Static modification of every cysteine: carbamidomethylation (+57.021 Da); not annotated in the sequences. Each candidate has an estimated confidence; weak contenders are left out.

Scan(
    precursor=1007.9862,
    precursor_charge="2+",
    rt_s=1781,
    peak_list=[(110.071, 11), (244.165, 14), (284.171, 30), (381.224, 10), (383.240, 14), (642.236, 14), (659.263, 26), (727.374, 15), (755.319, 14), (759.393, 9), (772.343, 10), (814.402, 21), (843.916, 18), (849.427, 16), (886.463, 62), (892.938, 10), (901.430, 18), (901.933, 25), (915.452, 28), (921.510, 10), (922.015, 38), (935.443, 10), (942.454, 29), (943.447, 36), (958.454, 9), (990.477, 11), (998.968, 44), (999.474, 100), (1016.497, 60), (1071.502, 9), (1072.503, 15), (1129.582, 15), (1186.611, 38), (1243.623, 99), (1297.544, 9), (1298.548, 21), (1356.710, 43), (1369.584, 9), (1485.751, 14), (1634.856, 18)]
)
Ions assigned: y(2) = 284.171; y(3) = 383.240; y(7) = 727.374; y(8) = 814.402; y(9) = 915.452; y(10) = 1016.497; y(11) = 1129.582; y(12) = 1186.611; y(13) = 1243.623; y(14) = 1356.710; y(15) = 1485.751; y(17)^2 = 843.916; y(18)^2 = 901.430; y(19)^2 = 958.454; b(6) = 659.263; b(7) = 772.343; b(10) = 999.474; b(6)-17 = 642.236; b(7)-17 = 755.319; imm H = 110.071; y(18)^2 isotope = 901.933
Putative IDs:
- VNDSNELGGLTTSGSAEVHK (very high, 99%)
Molecular formula: C82H135N25O34; Matched intensity: 62%; Backbone bonds with an ion: 14 of 19; Observed mass: 2013.958 Da; Residues the ladder does not order: S4-N5, G14-E17, H19-K20

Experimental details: Acquired with HCD fragmentation. The sample consists of synthetic peptides.